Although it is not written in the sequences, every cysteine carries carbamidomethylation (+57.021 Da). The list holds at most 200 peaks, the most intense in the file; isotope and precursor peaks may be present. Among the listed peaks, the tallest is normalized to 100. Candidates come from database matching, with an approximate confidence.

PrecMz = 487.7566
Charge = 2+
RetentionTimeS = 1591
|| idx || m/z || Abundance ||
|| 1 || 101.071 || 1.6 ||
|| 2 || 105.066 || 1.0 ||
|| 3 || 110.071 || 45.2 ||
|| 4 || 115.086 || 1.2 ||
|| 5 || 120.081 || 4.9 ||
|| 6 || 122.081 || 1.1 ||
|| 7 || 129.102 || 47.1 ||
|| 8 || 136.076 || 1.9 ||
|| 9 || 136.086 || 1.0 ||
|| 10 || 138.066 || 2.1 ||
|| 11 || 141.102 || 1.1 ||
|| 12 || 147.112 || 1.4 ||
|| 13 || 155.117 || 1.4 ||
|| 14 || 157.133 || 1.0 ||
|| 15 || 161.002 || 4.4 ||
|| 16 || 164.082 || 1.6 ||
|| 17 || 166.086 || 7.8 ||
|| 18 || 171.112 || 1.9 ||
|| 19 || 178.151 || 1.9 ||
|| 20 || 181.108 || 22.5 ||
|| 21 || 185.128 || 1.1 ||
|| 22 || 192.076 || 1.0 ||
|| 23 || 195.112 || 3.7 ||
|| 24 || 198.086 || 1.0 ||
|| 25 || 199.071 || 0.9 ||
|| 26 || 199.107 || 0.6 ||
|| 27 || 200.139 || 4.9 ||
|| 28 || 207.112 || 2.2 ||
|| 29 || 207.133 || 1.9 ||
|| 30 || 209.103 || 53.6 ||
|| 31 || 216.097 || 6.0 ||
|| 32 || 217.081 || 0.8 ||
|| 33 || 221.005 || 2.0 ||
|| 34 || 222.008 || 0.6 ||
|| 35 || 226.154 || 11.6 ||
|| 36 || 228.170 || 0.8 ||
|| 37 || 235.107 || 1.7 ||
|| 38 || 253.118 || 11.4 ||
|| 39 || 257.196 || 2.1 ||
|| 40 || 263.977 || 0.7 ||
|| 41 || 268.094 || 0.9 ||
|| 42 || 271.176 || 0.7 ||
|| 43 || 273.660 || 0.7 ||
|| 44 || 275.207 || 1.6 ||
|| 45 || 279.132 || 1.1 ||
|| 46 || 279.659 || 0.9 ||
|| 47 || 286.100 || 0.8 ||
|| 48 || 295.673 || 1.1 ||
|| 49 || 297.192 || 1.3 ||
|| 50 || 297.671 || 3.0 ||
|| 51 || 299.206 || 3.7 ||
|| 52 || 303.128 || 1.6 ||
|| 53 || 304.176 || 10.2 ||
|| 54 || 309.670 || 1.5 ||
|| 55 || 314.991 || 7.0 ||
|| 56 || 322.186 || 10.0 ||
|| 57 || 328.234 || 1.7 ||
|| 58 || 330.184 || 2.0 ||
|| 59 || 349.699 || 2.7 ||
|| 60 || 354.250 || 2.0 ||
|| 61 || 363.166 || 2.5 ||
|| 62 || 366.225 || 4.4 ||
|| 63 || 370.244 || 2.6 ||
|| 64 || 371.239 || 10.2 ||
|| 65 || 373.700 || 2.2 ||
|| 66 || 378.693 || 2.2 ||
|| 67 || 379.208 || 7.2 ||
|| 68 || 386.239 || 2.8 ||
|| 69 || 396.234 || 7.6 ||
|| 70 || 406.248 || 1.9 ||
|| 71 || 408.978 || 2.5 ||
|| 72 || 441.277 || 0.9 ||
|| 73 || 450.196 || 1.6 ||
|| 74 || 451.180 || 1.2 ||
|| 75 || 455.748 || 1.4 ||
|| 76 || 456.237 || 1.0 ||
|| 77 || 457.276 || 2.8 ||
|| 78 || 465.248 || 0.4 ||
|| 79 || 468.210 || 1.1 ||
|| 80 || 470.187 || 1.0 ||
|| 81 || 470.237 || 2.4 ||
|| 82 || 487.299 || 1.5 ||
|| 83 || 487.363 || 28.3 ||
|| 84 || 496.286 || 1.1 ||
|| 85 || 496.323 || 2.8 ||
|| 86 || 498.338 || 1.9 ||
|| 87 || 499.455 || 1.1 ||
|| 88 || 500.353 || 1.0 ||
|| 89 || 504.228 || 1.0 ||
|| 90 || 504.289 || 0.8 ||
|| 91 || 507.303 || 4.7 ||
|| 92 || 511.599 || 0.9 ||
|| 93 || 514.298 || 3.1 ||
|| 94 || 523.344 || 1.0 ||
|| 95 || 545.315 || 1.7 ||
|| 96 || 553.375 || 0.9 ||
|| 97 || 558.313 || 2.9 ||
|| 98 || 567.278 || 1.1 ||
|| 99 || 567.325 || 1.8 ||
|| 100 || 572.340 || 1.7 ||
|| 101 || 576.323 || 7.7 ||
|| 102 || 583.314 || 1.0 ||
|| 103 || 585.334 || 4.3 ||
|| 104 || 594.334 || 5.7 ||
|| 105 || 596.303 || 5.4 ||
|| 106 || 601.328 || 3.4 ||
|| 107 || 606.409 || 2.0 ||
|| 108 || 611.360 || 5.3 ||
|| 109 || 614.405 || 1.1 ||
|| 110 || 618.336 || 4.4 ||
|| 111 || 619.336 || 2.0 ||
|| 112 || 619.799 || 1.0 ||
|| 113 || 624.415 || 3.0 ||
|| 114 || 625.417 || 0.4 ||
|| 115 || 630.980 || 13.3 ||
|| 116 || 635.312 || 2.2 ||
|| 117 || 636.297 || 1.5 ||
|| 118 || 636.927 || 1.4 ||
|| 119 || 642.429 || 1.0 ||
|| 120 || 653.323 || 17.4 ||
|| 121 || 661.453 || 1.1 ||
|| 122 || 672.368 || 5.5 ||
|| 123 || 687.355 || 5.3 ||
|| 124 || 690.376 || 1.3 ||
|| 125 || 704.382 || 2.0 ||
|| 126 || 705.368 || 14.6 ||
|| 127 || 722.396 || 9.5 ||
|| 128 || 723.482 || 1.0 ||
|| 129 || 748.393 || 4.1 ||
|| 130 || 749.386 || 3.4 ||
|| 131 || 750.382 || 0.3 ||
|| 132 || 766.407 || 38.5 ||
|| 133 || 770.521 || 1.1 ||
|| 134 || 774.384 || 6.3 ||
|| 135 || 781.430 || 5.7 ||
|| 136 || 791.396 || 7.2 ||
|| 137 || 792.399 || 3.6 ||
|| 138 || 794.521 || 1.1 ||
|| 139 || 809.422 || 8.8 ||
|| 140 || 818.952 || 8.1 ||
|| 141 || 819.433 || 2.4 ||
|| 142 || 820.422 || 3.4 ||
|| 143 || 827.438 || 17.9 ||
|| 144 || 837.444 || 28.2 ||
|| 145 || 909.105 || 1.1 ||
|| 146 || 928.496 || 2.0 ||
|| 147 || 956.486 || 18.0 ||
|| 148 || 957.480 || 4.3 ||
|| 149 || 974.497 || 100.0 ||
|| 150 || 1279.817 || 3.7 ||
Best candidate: HAIGKSQSF (high, 99%)
Monoisotopic mass: 973.4981 Da; Error: +0.5 ppm; Share of listed intensity explained: 57%; Cleavages seen: 8 of 8; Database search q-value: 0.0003; Observed mass: 973.499 Da; Residues the ladder does not order: none
Fragment annotation: y1 166.086, y2 253.118, y4 468.210, y5 596.303, y6 653.323, y7 766.407, y8 837.444, b2 209.103, b3 322.186, b4 379.208, b5 507.303, b6 594.334, b6++ 297.671, b7 722.396, b8 809.422, y2-H2O 235.107, y3-H2O 363.166, y4-H2O 450.196, y4-NH3 451.180, y6-H2O 635.312, y6-NH3 636.297, y7-H2O 748.393, y7-NH3 749.386, y8-H2O 819.433, y8-NH3 820.422, b3-H2O 304.176, b6-H2O 576.323, b7-H2O 704.382, b7-NH3 705.368, a2 181.108, a8 781.430, precursor 974.497, internal AI-CO 157.133, internal IG 171.112, internal AI 185.128, internal SQ-H2O 198.086, internal SQ 216.097, internal IGK 299.206, internal SQS 303.128, internal AIGK 370.244, internal IGKS 386.239, imm(Q) 101.071, imm(H) 110.071, imm(F) 120.081

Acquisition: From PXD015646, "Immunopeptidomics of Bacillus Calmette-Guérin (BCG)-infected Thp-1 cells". Sample conditions: organism: Homo sapiens infected with Mycobacterium bovis BCG; strain: THP-1; material: macrophage-like cells (PMA-differentiated); treatment: infection with BCG-GFP; extract: HLA class I-bound peptides (W6/32 immunoprecipitation); fraction: pooled odd HPLC fractions. The peptides were analyzed without enzymatic digestion. The data come from Orbitrap Fusion Lumos.